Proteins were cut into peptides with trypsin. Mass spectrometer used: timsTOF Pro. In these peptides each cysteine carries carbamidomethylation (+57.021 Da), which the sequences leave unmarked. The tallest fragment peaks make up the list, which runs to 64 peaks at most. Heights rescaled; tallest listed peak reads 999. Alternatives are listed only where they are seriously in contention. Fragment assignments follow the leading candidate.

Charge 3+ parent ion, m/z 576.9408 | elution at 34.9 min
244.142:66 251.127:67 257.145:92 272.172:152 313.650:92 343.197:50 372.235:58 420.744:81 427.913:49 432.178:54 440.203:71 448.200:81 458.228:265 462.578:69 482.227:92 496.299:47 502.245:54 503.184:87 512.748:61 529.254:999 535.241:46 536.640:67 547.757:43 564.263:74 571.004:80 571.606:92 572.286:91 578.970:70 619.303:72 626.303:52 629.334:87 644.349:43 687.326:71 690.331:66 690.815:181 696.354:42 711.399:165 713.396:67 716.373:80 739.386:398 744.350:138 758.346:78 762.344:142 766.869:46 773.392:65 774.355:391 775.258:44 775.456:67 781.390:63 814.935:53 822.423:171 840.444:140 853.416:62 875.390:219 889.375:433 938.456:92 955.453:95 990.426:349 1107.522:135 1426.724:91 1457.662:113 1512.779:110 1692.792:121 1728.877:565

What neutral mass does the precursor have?
Neutral mass: 1727.801 Da; formula: (m/z − 1.00728) × 3.

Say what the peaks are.
272.172	y2
572.286	y4
687.326	y5
774.355	y6
889.375	y7
990.426	y8
529.254	b4
626.303	b5
313.650	b5++
739.386	b6
840.444	b7
955.453	b8
1457.662	b12
440.203	b3-H2O
822.423	b7-H2O
512.748	b9-H2O++
503.184	SDNW internal

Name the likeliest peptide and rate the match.
1. RWDAPITDSDNWPR, probability 99%

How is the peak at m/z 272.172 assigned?
The signal at m/z 272.172 corresponds to y2, namely the last 2 residues (PR), charge 1+.

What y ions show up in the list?
y2, y4, y5, y6, y7 and y8.

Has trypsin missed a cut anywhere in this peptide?
missed=1; after R1.

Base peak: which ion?
The peak at m/z 529.254 is the ion b4, which here means the first 4 residues (RWDA), charge 1+.